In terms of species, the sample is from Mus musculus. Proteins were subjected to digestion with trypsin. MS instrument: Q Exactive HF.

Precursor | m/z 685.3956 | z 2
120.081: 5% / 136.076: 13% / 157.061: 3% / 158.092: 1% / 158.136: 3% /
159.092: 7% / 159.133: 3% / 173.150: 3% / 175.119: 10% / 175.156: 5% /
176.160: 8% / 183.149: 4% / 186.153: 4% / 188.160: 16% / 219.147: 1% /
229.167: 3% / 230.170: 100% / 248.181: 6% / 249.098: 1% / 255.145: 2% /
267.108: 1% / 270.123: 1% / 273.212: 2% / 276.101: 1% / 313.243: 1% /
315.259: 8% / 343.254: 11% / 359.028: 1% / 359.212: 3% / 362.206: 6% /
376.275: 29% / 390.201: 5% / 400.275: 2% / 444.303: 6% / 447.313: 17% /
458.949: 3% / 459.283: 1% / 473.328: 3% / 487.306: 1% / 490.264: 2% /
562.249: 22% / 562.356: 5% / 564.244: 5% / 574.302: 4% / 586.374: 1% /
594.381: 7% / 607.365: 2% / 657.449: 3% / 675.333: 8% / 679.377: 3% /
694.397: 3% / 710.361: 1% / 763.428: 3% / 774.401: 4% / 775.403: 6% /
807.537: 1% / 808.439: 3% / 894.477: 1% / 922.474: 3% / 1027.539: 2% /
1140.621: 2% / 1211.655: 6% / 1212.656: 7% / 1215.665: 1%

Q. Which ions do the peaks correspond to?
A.
Imm-Y: 136.076
Imm-W: 159.092
intact tag: 230.170
a1: 315.259
b1: 343.254
y1: 376.275
b2: 444.303
y2: 562.356
b3: 607.365
b4: 694.397
y4: 763.428
b5: 808.439
y6: 1027.539

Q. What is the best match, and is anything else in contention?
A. (+229.16)-LTYSNWK(+229.16)
P(correct): 99%
Likely interfering peptide: (+229.16)-C(+57.02)GDLVFAK(+229.16) (2+, m/z 684.39): y2 447.313, b3 562.249, y3 594.381, b4 675.333, b5 774.401